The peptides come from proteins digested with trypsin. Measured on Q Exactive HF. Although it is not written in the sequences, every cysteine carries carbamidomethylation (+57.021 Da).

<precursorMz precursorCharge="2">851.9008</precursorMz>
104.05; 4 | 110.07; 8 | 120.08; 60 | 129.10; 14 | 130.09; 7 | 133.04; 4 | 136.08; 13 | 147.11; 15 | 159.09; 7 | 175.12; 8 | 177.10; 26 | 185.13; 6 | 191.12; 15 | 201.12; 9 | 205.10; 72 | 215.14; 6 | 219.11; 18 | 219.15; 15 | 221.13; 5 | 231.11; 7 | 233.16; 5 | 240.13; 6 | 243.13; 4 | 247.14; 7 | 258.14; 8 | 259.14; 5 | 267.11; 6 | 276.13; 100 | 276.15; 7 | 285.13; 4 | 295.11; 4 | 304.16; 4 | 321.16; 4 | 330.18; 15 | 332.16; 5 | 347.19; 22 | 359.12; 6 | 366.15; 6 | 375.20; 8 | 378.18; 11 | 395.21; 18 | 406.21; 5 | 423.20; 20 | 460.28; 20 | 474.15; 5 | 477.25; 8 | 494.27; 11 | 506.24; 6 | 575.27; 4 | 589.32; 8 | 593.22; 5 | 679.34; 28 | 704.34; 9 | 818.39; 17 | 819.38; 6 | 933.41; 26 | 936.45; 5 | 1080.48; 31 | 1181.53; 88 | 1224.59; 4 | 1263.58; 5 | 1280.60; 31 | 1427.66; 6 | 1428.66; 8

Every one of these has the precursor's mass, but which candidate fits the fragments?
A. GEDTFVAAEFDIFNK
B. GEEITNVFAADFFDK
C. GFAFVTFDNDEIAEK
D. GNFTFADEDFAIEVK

Which one? C, GFAFVTFDNDEIAEK. The counts of b and y ions that match are 1 for A, 1 for B, 15 for C and 1 for D.

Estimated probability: 99%
Fragment annotation: 147.11 is y1+, 276.15 is y2+, 347.19 is y3+, 460.28 is y4+, 589.32 is y5+, 704.34 is y6+, 818.39 is y7+, 933.41 is y8+, 1080.48 is y9+, 1181.53 is y10+, 1280.60 is y11+, 205.10 is b2+, 276.13 is b3+, 423.20 is b4+, 1427.66 is b13+, 129.10 is y1-H2O+, 130.09 is y1-NH3+, 258.14 is y2-H2O+, 1263.58 is y11-NH3+, 177.10 is a2+, 395.21 is a4+, 185.13 is IA internal, 191.12 is FA-CO internal, 201.12 is VT internal, 215.14 is EI-CO internal, 219.11 is FA internal, 219.15 is FV-CO internal, 243.13 is EI internal, 247.14 is FV internal, 359.12 is NDE internal, 474.15 is DNDE internal, 120.08 is imm(F), 1428.66 is b13+ isotope